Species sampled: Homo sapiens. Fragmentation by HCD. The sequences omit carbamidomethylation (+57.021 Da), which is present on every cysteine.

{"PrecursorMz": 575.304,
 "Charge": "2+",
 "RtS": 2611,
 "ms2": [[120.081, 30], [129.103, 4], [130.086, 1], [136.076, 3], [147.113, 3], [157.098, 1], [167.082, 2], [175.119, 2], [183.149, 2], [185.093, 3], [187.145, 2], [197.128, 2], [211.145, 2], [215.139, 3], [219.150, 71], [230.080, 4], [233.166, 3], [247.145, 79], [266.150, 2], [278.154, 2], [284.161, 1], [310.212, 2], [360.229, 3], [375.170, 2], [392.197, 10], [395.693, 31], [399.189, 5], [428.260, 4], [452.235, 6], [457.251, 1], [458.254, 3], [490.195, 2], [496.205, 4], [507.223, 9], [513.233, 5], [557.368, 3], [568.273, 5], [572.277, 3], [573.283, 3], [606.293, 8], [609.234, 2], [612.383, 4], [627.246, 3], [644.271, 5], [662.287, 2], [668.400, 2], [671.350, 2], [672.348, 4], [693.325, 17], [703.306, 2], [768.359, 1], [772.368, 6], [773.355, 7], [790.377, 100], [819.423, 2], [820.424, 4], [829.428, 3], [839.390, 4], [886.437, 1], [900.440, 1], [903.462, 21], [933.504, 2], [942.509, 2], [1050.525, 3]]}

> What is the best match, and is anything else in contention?
1. VFLPSVDNMK	secure, 99%

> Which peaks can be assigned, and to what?
120.08 [imm. F], 129.10 [y1-H2O], 130.09 [y1-NH3], 147.11 [y1], 157.10 [internal PS-CO], 167.08 [internal PS-H2O], 183.15 [internal LP-CO], 185.09 [internal PS], 211.15 [internal LP], 219.15 [a2], 247.15 [b2], 266.15 [internal PSV-H2O], 278.15 [y2], 284.16 [internal PSV], 360.23 [b3], 375.17 [y3-NH3], 392.20 [y3], 395.69 [y7++], 399.19 [internal PSVD], 452.24 [y8++], 490.20 [y4-NH3], 507.22 [y4], 513.23 [internal PSVDN], 606.29 [y5], 644.27 [internal PSVDNM], 693.33 [y6], 772.37 [y7-H2O], 773.36 [y7-NH3], 790.38 [y7], 886.44 [y8-NH3], 903.46 [y8], 1050.53 [y9]

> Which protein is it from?
VIP36-like protein (LMAN2L, Q9H0V9), residues 289 to 298.

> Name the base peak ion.
m/z 790.377: y7, the last 7 residues (PSVDNMK), charge 1+.